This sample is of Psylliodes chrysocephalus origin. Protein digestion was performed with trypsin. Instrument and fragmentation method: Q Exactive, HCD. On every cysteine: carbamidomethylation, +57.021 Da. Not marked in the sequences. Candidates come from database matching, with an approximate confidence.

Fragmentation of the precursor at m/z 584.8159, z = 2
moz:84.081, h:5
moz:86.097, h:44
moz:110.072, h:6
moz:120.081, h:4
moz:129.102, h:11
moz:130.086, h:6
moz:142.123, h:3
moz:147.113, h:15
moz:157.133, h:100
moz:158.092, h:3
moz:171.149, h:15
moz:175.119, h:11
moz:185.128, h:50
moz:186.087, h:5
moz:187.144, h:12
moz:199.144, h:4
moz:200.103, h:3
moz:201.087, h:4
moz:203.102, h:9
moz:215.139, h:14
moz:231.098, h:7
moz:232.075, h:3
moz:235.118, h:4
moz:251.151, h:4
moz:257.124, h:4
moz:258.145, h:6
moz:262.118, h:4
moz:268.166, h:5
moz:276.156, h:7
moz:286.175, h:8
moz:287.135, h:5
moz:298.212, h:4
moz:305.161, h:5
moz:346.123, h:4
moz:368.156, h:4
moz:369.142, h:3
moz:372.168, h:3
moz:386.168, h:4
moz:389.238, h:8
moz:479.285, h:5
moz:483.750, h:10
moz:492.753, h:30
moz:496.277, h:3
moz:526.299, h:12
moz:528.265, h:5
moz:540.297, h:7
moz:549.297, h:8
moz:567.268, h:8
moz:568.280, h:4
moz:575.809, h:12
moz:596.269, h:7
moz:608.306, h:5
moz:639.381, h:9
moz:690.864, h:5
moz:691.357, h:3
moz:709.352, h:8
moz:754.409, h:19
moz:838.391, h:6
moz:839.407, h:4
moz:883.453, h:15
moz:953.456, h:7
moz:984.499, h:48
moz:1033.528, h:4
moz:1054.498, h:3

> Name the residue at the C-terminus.
The residue is lysine (K).

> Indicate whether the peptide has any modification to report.
Nope.

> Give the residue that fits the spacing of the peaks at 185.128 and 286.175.
Gap 101.047: threonine (T), residue mass 101.048.

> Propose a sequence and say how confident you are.
1. ALTEDLHLEK, 0.99

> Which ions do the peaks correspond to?
immonium K-NH3 (84.081), immonium L/I (86.097), immonium H (110.072), y_1-H2O (129.102), y_1-NH3 (130.086), y_1 (147.113), a_2 (157.133), b_2 (185.128), internal LT-CO (187.144), internal TE-CO (203.102), internal LT (215.139), internal TE (231.098), internal LH (251.151), y_2-H2O (258.145), b_3-H2O (268.166), y_2 (276.156), b_3 (286.175), internal TED (346.123), y_3 (389.238), y_8-H2O(2+) (483.750), y_8(2+) (492.753), y_4 (526.299), y_9(2+) (549.297), p-H2O(2+) (575.809), y_5 (639.381), y_6 (754.409), y_7 (883.453), y_8 (984.499)

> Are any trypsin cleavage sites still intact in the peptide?
Count: 0.